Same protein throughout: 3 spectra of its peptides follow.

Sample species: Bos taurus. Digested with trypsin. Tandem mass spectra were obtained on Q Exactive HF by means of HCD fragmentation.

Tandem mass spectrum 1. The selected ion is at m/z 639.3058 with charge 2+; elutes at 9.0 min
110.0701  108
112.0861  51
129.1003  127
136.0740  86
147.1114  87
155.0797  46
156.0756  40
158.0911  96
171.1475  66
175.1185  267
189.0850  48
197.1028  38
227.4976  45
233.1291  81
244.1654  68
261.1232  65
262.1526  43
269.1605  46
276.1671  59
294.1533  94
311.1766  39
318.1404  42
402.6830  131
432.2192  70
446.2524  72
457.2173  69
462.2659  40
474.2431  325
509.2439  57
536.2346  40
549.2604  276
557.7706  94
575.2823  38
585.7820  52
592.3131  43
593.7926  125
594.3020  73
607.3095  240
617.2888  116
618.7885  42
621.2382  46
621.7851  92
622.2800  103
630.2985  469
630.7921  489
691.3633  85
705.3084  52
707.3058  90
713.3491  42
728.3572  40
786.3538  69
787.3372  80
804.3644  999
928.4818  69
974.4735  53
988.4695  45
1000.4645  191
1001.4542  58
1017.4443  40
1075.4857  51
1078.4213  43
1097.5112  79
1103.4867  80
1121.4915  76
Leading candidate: YPGRPPSC[Carbamidomethyl]TSR (confidence 99%)
Interpreted peaks: immonium R-17 at 112.0861 | immonium Y at 136.0740 | int PG at 155.0797 | y1-17 at 158.0911 | y1 at 175.1185 | int TS at 189.0850 | a2 at 233.1291 | b2 at 261.1232 | y2 at 262.1526 | b3 at 318.1404 | y7^2 at 402.6830 | b4-17 at 457.2173 | b4 at 474.2431 | y9^2 at 509.2439 | y10-17^2 at 549.2604 | y10^2 at 557.7706 | int PGRPPS at 592.3131 | prec-18^2 at 630.2985 | prec-17^2 at 630.7921 | y6 at 707.3058 | y7-18 at 786.3538 | y7-17 at 787.3372 | y7 at 804.3644 | y9-17 at 1000.4645 | a10 at 1075.4857 | y10-17 at 1097.5112 | b10 at 1103.4867

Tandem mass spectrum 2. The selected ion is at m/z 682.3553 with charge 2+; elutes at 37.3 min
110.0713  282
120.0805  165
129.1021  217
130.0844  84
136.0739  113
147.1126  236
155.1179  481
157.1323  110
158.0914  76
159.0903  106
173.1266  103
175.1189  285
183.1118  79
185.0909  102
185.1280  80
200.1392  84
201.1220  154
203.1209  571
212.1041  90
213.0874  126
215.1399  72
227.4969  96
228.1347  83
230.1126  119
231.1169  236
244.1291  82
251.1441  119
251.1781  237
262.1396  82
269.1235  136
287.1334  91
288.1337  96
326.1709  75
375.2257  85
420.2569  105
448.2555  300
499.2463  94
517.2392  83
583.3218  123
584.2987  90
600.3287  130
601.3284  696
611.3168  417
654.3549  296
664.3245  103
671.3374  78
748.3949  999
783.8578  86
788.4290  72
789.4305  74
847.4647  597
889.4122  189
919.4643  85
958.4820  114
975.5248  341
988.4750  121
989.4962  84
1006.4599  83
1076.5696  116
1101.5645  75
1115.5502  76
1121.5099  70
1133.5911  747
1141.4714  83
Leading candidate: VMGTQVFPEVTR (confidence 99%)
Interpreted peaks: immonium F at 120.0805 | y1-17 at 158.0914 | int VT-28 at 173.1266 | y1 at 175.1189 | int VT-18 at 183.1118 | int QV-28 at 200.1392 | int VT at 201.1220 | a2 at 203.1209 | int TQ-18 at 212.1041 | int QV at 228.1347 | int TQ at 230.1126 | b2 at 231.1169 | int GTQ-18 at 269.1235 | int GTQ at 287.1334 | b3 at 288.1337 | int PEV at 326.1709 | b5 at 517.2392 | y5-18 at 583.3218 | y5-17 at 584.2987 | y5 at 601.3284 | y6 at 748.3949 | y7 at 847.4647 | y8 at 975.5248 | y9 at 1076.5696 | y10 at 1133.5911

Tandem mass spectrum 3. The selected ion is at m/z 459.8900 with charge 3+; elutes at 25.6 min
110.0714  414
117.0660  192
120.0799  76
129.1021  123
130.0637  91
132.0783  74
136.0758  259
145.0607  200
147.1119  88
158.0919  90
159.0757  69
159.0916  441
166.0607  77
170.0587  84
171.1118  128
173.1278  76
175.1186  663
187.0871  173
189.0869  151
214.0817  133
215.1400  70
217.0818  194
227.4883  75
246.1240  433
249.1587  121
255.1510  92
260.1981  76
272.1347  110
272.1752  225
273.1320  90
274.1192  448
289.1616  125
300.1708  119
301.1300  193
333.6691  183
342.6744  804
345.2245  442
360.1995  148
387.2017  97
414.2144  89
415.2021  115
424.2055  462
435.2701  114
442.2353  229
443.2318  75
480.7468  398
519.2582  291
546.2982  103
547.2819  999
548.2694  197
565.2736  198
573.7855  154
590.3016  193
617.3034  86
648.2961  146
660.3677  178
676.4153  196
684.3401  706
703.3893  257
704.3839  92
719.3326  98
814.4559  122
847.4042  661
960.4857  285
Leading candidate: GSSWLYHSDAVR (confidence 99%)
Interpreted peaks: immonium H at 110.0714 | a2 at 117.0660 | immonium Y at 136.0758 | b2 at 145.0607 | y1-17 at 158.0919 | immonium W at 159.0916 | int AV at 171.1118 | y1 at 175.1186 | b3-18 at 214.0817 | int SW-28 at 246.1240 | int WL-28 at 272.1752 | int YH-28 at 273.1320 | int SW at 274.1192 | int WL at 300.1708 | int YH at 301.1300 | y6-18^2 at 333.6691 | y6^2 at 342.6744 | y3 at 345.2245 | int SWL at 387.2017 | int LYH at 414.2144 | y7-18^2 at 415.2021 | y7^2 at 424.2055 | y4-18 at 442.2353 | y8^2 at 480.7468 | y5 at 547.2819 | y9-17^2 at 565.2736 | y9^2 at 573.7855 | y10^2 at 617.3034 | y6 at 684.3401 | y7 at 847.4042 | y8 at 960.4857

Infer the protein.
Plakophilin-1 (PKP1, Q28161).

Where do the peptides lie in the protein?
YPGRPPSCTSR (200-210), GSSWLYHSDAVR (519-530), VMGTQVFPEVTR (611-622).

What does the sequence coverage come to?
In residues: 35 of 727, or 5%.